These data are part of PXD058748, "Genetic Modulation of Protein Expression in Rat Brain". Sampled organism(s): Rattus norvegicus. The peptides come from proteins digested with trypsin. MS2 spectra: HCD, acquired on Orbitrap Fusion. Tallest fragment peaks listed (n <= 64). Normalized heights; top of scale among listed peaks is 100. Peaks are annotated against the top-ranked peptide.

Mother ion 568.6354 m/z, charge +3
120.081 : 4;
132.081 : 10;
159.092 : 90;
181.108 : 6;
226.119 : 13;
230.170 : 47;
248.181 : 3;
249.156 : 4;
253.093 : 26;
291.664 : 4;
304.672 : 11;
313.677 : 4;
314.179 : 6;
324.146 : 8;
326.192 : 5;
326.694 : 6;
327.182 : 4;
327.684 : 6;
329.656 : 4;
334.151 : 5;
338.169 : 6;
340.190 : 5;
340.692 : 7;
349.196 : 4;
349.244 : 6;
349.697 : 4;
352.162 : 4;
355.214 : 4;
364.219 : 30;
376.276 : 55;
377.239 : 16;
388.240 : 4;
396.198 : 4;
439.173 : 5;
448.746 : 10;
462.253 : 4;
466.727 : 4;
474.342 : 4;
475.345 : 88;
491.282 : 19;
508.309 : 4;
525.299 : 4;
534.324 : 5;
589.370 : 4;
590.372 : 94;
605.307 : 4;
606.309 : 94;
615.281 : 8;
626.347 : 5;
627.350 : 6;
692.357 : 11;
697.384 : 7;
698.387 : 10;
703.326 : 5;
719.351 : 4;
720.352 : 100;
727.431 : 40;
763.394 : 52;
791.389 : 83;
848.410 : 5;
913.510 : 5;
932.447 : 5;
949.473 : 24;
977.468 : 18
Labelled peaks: 376.276 y1 +K[+229.1629], 475.345 y2 +V, 590.372 y3 +D, 727.431 y4 +H, 364.219 y4^2+, 913.510 y5 +W, 377.239 b1 +[+229.1629]-F, 491.282 b2 +N, 606.309 b3 +D, 720.352 b4 +N, 791.389 b5 +A, 977.468 b6 +W, 615.281 b8^2+ +HD, 355.214 y4-H2O^2+, 448.746 y5-NH3^2+, 703.326 b4-NH3, 349.244 a1, 692.357 a4, 763.394 a5, 949.473 a6, 253.093 int HD, 324.146 int WH, 352.162 int HDV, 439.173 int WHD, 120.081 Imm-F, 159.092 Imm-W, 230.170 tag ion
Plausible peptides:
1. [+229.1629]-FNDNAWHDVK[+229.1629] | almost certain
Formula: C72[13C]8H116N18[15N]2O21 | Theoretical neutral mass: 1702.8833 Da | Precursor mass error: +0.6 ppm | Explained intensity: 83% | Bonds covered: 9 of 9 | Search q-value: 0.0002